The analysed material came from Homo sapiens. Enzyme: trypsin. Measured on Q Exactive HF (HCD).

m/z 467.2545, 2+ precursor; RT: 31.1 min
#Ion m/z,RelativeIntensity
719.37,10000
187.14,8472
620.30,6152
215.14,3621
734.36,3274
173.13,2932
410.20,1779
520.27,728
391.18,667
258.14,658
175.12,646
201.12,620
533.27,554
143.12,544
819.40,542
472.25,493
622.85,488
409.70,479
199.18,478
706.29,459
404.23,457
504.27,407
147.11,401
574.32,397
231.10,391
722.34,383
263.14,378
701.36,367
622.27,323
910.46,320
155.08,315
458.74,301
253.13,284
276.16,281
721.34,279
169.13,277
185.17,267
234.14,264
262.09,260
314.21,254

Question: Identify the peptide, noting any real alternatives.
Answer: TLVSEQTR (prob. 99%)

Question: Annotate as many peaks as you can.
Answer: 175.12 [y1]; 187.14 [a2]; 215.14 [b2]; 314.21 [b3]; 404.23 [y3]; 458.74 [prec-17^2]; 533.27 [y4]; 620.30 [y5]; 701.36 [y6-18]; 719.37 [y6]